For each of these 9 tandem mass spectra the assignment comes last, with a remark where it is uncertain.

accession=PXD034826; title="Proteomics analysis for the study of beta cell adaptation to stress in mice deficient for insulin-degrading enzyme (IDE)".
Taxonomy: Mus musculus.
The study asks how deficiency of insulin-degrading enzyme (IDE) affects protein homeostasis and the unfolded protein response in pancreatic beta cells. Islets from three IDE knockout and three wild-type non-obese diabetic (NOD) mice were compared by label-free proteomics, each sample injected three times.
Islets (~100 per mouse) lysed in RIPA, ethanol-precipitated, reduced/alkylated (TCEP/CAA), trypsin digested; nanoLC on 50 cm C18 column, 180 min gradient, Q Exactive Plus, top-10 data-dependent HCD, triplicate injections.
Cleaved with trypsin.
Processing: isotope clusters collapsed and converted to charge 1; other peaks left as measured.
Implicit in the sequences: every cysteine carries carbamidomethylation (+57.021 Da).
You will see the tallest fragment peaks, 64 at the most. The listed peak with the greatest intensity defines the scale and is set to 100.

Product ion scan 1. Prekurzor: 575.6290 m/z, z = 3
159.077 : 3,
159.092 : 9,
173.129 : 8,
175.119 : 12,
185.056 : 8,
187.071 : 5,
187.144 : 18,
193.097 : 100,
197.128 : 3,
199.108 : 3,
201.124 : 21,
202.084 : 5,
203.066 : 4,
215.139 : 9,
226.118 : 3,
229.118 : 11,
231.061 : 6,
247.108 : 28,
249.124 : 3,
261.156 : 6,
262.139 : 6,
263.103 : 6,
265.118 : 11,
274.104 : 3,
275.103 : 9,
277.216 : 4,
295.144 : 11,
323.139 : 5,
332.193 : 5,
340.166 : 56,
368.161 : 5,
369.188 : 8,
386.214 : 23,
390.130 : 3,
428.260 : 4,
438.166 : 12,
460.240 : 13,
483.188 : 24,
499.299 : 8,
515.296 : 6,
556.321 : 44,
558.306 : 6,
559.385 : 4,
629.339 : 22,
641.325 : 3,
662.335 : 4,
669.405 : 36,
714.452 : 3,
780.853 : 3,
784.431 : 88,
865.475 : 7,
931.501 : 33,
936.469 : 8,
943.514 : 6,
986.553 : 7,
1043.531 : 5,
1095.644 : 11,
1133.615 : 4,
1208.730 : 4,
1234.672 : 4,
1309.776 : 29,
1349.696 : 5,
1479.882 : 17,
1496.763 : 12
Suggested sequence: VEFDTFGELKVPTDK
Confidence in the match: very likely
Chemical formula: C79H121N17O26; Protein match: Fumarate hydratase, mitochondrial (Fh, P97807); Observed mass: 1723.865 Da
Identified fragments: [(201.12, "a2"), (229.12, "b2"), (262.14, "y2"), (460.24, "y4"), (558.31, "y10-H2O++"), (986.55, "y9"), (1133.62, "y10"), (1234.67, "y11"), (1349.70, "y12"), (1496.76, "y13")]

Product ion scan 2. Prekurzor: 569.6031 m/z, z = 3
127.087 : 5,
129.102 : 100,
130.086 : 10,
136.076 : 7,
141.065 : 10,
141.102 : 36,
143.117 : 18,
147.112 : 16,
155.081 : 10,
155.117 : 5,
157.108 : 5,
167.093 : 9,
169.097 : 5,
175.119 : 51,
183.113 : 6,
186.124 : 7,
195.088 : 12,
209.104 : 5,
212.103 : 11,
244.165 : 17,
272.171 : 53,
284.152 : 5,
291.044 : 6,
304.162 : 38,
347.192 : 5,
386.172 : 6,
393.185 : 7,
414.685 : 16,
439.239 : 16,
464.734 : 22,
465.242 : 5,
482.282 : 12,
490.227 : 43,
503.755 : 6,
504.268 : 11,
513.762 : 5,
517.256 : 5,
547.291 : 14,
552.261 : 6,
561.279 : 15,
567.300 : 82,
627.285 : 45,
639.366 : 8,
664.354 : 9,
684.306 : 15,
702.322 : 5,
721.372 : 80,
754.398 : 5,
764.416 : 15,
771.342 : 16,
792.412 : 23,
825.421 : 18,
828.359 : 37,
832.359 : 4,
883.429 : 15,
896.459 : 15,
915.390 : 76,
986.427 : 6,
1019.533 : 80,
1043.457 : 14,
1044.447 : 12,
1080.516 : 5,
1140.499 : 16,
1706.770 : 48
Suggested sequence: RGPGAAGPGASGSGHGEER
Confidence in the match: near certain
Chemical formula: C67H107N27O26; Protein match: Alpha-2A adrenergic receptor (Adra2a, Q01338); Observed mass: 1705.787 Da
Identified fragments: [(127.09, "int GP-CO"), (155.08, "int GP"), (157.11, "y1-H2O"), (167.09, "int GH-CO"), (175.12, "y1"), (195.09, "int GH"), (212.10, "int GPG"), (284.15, "b7++"), (304.16, "y2"), (386.17, "y7++"), (414.69, "y8++"), (439.24, "b5"), (490.23, "y4"), (567.30, "b7"), (627.29, "y5"), (664.35, "b8"), (684.31, "y6"), (702.32, "b17++"), (721.37, "b9"), (764.42, "a10"), (771.34, "y7"), (792.41, "b10"), (828.36, "y8"), (915.39, "y9"), (986.43, "y10"), (1043.46, "y11"), (1080.52, "b14"), (1140.50, "y12")]

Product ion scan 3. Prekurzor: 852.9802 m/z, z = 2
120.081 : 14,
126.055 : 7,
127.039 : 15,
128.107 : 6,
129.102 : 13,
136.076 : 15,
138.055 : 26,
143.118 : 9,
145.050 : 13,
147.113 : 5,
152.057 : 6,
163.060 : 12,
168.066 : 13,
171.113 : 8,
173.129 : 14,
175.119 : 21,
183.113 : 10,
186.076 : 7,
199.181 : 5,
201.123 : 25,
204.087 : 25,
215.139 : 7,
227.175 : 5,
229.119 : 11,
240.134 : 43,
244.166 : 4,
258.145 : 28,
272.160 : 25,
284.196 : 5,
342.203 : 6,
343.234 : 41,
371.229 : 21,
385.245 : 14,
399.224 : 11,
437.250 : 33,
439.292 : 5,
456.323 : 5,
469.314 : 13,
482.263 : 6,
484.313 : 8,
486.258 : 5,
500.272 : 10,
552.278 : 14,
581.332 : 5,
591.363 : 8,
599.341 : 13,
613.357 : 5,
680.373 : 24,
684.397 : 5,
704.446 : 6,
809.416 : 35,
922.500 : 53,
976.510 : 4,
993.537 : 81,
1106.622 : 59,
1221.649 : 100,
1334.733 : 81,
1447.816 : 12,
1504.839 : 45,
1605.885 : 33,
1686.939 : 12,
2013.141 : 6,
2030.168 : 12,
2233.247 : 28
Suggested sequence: VTGLLDLALEKDYVR
Confidence in the match: likely
Lower-ranked matches: LSGLLDLALEKDYVR (long shot)
Observed mass: 1703.946 Da
Identified fragments for the leading candidate: [(136.08, "immonium Y"), (143.12, "int GL-CO"), (171.11, "int GL"), (173.13, "a2"), (175.12, "y1"), (183.11, "b2-H2O"), (199.18, "int LL-CO"), (201.12, "b2"), (227.18, "int LL"), (229.12, "int LD"), (240.13, "b3-H2O"), (258.15, "b3"), (272.16, "int TGL"), (284.20, "int GLL"), (342.20, "int LLD"), (343.23, "a4"), (371.23, "b4"), (385.25, "int TGLL"), (399.22, "int GLLD"), (437.25, "y3"), (484.31, "b5"), (486.26, "int LEKD"), (552.28, "y4"), (581.33, "b6-H2O"), (599.34, "b6"), (680.37, "y5"), (809.42, "y6"), (922.50, "y7"), (976.51, "y8-NH3"), (993.54, "y8"), (1106.62, "y9"), (1221.65, "y10"), (1334.73, "y11"), (1447.82, "y12"), (1504.84, "y13"), (1605.89, "y14")]

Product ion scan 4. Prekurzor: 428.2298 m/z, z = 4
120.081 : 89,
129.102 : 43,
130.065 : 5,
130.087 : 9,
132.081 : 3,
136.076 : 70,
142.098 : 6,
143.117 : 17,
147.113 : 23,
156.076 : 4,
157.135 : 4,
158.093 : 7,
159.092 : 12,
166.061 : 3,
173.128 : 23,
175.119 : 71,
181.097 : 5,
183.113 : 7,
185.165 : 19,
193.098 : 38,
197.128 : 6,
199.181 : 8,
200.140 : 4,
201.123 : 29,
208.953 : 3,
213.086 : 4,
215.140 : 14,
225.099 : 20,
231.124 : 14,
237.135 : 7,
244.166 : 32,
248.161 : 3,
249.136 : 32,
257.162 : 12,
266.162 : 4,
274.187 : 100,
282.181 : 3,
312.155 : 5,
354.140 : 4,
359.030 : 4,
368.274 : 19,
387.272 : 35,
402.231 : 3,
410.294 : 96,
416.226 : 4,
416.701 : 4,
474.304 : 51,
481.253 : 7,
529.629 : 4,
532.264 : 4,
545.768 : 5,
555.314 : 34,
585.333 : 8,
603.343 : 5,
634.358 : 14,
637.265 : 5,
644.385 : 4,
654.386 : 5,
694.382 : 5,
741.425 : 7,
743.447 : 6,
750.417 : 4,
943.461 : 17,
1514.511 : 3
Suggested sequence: KHVELSHEFESLVR
Confidence in the match: near certain
Chemical formula: C76H120N22O23; Protein match: Aromatic-L-amino-acid decarboxylase (Ddc, O88533); Observed mass: 1708.890 Da
Identified fragments: [(120.08, "immonium F"), (158.09, "y1-NH3"), (173.13, "int LS-CO"), (175.12, "y1"), (183.11, "int LS-H2O"), (201.12, "int LS"), (225.10, "int SH"), (237.14, "int HV"), (249.14, "b2-NH3"), (257.16, "y2-NH3"), (266.16, "b2"), (274.19, "y2"), (354.14, "int SHE"), (387.27, "y3"), (416.23, "b7++"), (474.30, "y4"), (545.77, "b9-NH3++"), (585.33, "y5-H2O"), (603.34, "y5"), (694.38, "b6"), (750.42, "y6"), (943.46, "b8-NH3")]

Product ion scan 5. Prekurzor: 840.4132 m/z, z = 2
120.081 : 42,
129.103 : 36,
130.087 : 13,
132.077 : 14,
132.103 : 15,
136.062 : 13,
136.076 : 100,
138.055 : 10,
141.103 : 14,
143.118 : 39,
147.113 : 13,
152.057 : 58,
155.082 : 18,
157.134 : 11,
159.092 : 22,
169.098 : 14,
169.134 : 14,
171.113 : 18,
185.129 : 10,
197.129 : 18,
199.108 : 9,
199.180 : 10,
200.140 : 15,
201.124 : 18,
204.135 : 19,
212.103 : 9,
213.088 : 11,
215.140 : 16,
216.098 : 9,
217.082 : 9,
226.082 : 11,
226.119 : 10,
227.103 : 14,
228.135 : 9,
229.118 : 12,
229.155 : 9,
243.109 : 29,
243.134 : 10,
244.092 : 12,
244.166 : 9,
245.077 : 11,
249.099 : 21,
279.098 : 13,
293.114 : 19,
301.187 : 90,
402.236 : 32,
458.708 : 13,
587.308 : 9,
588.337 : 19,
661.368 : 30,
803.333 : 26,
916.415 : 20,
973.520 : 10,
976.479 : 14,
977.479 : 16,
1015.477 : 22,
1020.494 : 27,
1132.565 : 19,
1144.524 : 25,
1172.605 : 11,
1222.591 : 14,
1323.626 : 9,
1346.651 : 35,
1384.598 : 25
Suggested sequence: NTEITKRCATTCPK
Confidence in the match: very likely
Chemical formula: C67H118N22O24S2; Protein match: UPAR/Ly6 domain-containing protein (Gm34531, A0ABA7IXG5); Observed mass: 1678.812 Da
Identified fragments: [(129.10, "y1-H2O"), (130.09, "y1-NH3"), (147.11, "y1"), (216.10, "b2"), (244.17, "y2"), (1222.59, "y10")]

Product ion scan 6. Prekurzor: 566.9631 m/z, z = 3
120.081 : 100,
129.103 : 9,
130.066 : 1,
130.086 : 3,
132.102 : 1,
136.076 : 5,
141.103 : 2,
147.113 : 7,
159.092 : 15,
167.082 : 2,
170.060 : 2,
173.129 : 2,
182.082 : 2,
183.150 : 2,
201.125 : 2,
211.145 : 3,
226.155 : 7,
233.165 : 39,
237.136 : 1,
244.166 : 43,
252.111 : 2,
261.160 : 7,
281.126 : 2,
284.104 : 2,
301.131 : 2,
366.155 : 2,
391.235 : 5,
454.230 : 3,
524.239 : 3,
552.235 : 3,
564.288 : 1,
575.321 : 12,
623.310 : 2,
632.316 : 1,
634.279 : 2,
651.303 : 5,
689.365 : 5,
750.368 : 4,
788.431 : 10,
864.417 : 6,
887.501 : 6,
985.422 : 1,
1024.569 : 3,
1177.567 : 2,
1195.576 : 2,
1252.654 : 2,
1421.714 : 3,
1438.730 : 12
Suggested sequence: FLWNNHVVNPSFPK
Confidence in the match: near certain
Chemical formula: C82H115N21O19; Protein match: Inactive pancreatic lipase-related protein 1 (Pnliprp1, Q5BKQ4); Observed mass: 1697.867 Da
Identified fragments: [(120.08, "immonium F"), (129.10, "y1-H2O"), (130.09, "y1-NH3"), (147.11, "y1"), (159.09, "immonium W"), (226.16, "y2-H2O"), (233.17, "a2"), (237.14, "int HV"), (244.17, "y2"), (252.11, "int NH"), (261.16, "b2"), (301.13, "int WN"), (366.16, "int NNH"), (391.24, "y3"), (552.24, "int WNNH"), (575.32, "y5"), (689.37, "y6"), (788.43, "y7"), (887.50, "y8"), (1024.57, "y9"), (1252.65, "y11"), (1421.71, "y12-NH3"), (1438.73, "y12")]

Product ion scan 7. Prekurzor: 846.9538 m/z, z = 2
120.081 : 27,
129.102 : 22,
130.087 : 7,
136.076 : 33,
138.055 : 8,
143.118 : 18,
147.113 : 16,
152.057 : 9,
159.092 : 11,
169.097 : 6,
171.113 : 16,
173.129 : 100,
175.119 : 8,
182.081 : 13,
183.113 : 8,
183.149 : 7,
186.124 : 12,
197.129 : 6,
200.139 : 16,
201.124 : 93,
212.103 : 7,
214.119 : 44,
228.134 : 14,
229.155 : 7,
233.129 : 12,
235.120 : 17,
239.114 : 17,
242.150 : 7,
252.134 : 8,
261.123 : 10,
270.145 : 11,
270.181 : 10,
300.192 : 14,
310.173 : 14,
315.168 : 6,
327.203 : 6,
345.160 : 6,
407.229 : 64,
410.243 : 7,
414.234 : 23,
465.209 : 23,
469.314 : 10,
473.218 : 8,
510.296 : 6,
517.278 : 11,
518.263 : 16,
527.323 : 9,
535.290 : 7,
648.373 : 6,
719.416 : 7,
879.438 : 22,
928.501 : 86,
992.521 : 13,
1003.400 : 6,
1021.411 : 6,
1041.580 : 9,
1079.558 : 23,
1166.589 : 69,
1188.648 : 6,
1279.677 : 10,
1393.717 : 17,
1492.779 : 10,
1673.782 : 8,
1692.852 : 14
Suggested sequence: TVVNISSLCALQPYK
Confidence in the match: near certain
Chemical formula: C75H125N19O23S; Protein match: Sepiapterin reductase (Spr, Q64105); Observed mass: 1691.893 Da
Identified fragments: [(129.10, "y1-H2O"), (130.09, "y1-NH3"), (136.08, "immonium Y"), (147.11, "y1"), (173.13, "a2"), (183.11, "b2-H2O"), (186.12, "int VN-CO"), (200.14, "int NI-CO"), (201.12, "b2"), (214.12, "int VN"), (228.13, "int NI"), (233.13, "int PY-CO"), (242.15, "int LQ"), (261.12, "int PY"), (300.19, "b3"), (310.17, "y2"), (315.17, "int NIS"), (327.20, "int VNI"), (345.16, "int LCA"), (407.23, "y3"), (410.24, "int ALQP"), (414.23, "b4"), (473.22, "int CALQ"), (510.30, "b5-NH3"), (517.28, "y4-H2O"), (518.26, "y4-NH3"), (527.32, "b5"), (535.29, "y4"), (648.37, "y5"), (719.42, "y6"), (879.44, "y7"), (992.52, "y8"), (1079.56, "y9"), (1166.59, "y10"), (1279.68, "y11"), (1393.72, "y12"), (1492.78, "y13")]

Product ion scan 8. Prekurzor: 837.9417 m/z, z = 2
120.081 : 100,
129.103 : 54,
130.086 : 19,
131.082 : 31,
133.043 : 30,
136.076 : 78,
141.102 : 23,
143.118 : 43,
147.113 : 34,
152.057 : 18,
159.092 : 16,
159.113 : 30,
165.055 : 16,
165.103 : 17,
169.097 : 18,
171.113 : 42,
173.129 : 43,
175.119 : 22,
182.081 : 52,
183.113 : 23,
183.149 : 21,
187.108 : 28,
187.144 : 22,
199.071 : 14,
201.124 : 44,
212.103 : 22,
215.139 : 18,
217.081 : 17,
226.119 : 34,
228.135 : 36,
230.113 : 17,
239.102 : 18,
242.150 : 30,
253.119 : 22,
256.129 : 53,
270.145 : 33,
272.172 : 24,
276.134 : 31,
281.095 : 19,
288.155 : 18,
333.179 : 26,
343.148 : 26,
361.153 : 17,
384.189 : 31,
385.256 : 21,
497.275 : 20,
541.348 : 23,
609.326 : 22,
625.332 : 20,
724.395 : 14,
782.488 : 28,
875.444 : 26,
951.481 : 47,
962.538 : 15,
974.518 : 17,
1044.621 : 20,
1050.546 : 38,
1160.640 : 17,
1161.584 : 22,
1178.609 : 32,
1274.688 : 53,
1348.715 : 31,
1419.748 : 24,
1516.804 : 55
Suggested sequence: GTPQIQAAAAPSPSPPGK
Confidence in the match: very likely
Chemical formula: C73H119N21O24; Protein match: LBH domain containing 2 (Lbhd2, G3UW55); Observed mass: 1673.869 Da
Identified fragments: [(129.10, "y1-H2O"), (130.09, "y1-NH3"), (131.08, "a2"), (147.11, "y1"), (187.11, "y2-NH3"), (228.14, "a3"), (256.13, "b3"), (384.19, "b4"), (497.28, "b5"), (625.33, "b6"), (1050.55, "y12"), (1161.58, "y13-NH3"), (1178.61, "y13"), (1274.69, "y14-NH3"), (1419.75, "y15"), (1516.80, "y16")]

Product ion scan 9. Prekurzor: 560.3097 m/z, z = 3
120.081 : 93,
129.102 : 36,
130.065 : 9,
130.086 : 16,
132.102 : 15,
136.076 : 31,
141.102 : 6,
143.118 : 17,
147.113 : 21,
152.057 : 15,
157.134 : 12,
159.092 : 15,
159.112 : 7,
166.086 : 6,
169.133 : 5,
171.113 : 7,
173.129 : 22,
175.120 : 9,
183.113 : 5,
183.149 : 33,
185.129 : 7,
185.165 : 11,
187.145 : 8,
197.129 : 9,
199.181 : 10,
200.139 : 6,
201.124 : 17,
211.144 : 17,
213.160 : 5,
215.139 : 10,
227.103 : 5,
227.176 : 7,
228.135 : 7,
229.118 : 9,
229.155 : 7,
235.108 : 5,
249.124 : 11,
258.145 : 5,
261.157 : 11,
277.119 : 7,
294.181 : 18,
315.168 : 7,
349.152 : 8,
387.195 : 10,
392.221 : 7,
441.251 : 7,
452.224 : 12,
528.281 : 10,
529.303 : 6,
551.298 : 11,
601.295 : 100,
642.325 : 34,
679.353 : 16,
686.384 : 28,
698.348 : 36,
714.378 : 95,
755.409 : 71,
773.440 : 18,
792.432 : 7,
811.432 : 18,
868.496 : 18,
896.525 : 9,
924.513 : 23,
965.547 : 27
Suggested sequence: SIREDLPIINSFFK
Confidence in the match: near certain
Chemical formula: C78H123N19O22; Protein match: Transport and Golgi organization protein 1 homolog (Mia3, Q8BI84); Observed mass: 1677.907 Da
Identified fragments: [(120.08, "immonium F"), (129.10, "y1-H2O"), (130.09, "y1-NH3"), (147.11, "y1"), (173.13, "a2"), (183.11, "b2-H2O"), (183.15, "int LP-CO"), (199.18, "int II-CO"), (200.14, "int IN-CO"), (201.12, "b2"), (211.14, "int LP"), (227.18, "int II"), (228.14, "int IN"), (229.12, "int DL"), (235.11, "int SF"), (294.18, "y2"), (315.17, "int INS"), (349.15, "int NSF"), (441.25, "y3"), (528.28, "y4"), (601.30, "b5"), (642.33, "y5"), (686.38, "a6"), (714.38, "b6"), (755.41, "y6"), (811.43, "b7"), (868.50, "y7"), (896.53, "a8"), (924.51, "b8"), (965.55, "y8")]